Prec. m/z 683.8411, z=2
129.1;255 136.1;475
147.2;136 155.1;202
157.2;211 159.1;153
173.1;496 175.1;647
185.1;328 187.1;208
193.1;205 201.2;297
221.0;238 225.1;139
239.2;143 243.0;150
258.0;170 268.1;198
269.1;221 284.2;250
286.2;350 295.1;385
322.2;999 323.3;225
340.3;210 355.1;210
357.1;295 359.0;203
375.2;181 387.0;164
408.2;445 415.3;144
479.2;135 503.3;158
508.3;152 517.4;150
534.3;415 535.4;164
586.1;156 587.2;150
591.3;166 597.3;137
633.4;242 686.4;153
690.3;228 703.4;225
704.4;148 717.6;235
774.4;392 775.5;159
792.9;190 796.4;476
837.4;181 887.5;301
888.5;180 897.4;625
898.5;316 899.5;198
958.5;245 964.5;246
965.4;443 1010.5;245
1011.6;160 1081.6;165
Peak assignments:
| m/z | ion |
|---|---|
| 136.1 | immonium Y |
| 155.1 | b2-NH3+ |
| 157.2 | y1-H2O+ |
| 175.1 | y1+ |
| 268.1 | b3-H2O+ |
| 269.1 | b3-NH3+ |
| 286.2 | b3+ |
| 322.2 | y2+ |
| 357.1 | b4+ |
| 534.3 | y4+ |
| 535.4 | y4+ 13C |
| 633.4 | y5+ |
| 796.4 | y6+ |
| 897.4 | y7+ |
| 898.5 | y7+ 13C |
| 1010.5 | y8+ |
| 1011.6 | y8+ 13C |
| 1081.6 | y9+ |
Top candidate: NGNALTYVPDFR (almost certain)
Modifications: none
Chemical formula: C61H91N17O19
Error: -0.0 ppm
Intensity explained: 39%
Organism: Mycolicibacterium smegmatis
Stretches of unproven order: N1-N3, P9-D10

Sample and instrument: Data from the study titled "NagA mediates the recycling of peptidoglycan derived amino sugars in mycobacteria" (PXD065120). Species of origin: Mycolicibacterium smegmatis. Sample details: material: whole cells; medium: Middlebrook 7H9; time: mid-exponential phase (OD600 0.8); genotype: wild type. Protein cleavage by trypsin. Instrument of acquisition: Orbitrap Fusion. Low-resolution MS/MS; allow 0.5 m/z on fragment masses.